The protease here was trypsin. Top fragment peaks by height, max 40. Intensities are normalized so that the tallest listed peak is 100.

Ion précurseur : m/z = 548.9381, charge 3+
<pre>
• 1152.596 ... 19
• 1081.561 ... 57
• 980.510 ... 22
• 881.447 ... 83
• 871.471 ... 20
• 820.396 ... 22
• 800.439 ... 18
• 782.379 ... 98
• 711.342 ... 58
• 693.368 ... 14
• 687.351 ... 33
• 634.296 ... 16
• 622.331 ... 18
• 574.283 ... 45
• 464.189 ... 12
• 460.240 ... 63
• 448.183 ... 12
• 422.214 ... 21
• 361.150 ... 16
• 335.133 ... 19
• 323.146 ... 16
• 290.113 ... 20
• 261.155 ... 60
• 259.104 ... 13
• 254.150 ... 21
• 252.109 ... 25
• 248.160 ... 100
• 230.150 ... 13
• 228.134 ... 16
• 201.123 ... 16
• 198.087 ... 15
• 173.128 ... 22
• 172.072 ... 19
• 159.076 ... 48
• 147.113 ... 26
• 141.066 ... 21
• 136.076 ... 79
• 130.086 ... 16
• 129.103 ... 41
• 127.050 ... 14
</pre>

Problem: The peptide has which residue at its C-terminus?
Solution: Lysine, symbol K.

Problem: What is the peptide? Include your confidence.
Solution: ASGNYATVVAHNPDTK [confident, 99%]

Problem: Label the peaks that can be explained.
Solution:
129.10,y1-18
130.09,y1-17
136.08,Imm-Y
141.07,b2-18
147.11,y1
159.08,b2
172.07,int(GN)
173.13,int(TV-28)
198.09,b3-18
201.12,int(TV)
230.15,y2-18
248.16,y2
252.11,int(HN)
259.10,int(SGN)
323.15,int(AHN)
335.13,int(GNY)
422.21,int(VAHN)
460.24,y4
464.19,int(HNPD)
574.28,y5
711.34,y6
782.38,y7
881.45,y8
980.51,y9
1081.56,y10
1152.60,y11

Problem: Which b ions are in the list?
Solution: b2.

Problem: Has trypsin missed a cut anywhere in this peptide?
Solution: Zero missed sites.